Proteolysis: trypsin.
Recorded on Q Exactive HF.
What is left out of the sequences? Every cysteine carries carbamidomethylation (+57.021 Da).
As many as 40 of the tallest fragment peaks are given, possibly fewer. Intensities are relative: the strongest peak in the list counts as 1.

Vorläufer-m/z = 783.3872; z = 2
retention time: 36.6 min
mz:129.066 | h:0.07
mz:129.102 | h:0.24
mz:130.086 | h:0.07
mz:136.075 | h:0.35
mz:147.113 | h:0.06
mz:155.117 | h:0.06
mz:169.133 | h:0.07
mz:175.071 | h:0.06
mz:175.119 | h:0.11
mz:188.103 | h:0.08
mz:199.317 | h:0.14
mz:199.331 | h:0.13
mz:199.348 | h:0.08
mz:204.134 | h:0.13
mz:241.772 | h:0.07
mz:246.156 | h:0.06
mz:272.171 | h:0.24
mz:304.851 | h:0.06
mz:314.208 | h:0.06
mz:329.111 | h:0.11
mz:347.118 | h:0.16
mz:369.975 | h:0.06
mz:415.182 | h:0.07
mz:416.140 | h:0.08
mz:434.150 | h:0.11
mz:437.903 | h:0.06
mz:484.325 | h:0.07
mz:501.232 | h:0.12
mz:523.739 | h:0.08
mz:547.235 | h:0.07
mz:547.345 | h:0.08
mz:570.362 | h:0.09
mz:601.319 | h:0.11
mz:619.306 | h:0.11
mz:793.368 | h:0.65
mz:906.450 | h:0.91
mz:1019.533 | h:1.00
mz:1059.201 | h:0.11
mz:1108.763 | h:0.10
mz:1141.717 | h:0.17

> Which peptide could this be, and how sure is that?
- SSGDSIIISSGNTEAK (99%)

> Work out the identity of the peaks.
[(147.113, "y1 +K"), (619.306, "y6"), (793.368, "y8 +SS"), (906.450, "y9 +I"), (1019.533, "y10 +I"), (175.071, "b2 +SS"), (347.118, "b4 +GD"), (434.150, "b5 +S"), (547.235, "b6 +I"), (129.102, "y1-H2O"), (130.086, "y1-NH3"), (601.319, "y12-H2O^2"), (329.111, "b4-H2O"), (416.140, "b5-H2O"), (314.208, "int SII")]

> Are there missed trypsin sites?
None were missed.